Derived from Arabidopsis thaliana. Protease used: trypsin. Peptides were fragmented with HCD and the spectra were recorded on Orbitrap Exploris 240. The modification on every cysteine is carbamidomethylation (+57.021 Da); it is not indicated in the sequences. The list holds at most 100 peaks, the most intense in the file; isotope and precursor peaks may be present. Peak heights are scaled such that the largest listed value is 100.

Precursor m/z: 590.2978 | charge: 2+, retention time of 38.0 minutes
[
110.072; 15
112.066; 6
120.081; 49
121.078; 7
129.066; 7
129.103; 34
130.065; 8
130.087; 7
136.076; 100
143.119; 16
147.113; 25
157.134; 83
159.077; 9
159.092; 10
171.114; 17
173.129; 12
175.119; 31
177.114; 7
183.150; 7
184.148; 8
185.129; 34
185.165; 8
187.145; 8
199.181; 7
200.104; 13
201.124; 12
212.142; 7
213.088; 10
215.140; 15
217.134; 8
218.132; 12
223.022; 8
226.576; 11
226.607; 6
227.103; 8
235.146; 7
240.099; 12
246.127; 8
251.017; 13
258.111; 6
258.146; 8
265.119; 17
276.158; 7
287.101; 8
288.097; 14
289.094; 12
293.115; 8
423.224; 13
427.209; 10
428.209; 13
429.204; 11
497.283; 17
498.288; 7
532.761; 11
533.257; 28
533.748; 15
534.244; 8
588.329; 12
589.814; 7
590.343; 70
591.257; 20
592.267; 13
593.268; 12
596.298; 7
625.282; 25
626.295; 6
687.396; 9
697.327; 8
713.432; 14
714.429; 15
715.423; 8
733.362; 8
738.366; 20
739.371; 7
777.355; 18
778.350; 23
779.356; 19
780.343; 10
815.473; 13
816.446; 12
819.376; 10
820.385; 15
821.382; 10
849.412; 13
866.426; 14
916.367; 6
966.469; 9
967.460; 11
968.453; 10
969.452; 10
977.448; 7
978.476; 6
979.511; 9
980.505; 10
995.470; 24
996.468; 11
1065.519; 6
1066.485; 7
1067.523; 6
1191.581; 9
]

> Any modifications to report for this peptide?
Negative.

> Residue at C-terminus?
K, lysine.

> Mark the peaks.
147.11 is y1; 276.16 is y2; 423.22 is y3; 625.28 is y5; 738.37 is y6; 866.43 is y7; 995.47 is y8; 185.13 is b2; 129.10 is y1-H2O; 130.09 is y1-NH3; 258.15 is y2-H2O; 157.13 is a2; 120.08 is Imm-F; 739.37 is y6 M+1; 996.47 is y8 M+1

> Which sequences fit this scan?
{"ALEQLSDFEK": "99%"}

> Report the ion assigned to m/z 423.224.
mz=423.224; ion=y3; description=the last 3 residues (FEK), charge 1+

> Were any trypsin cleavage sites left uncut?
There are none.

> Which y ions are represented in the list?
y1, y2, y3, y5, y6, y7 and y8.

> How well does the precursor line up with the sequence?
Expected m/z 590.2982; deviation -0.7 ppm.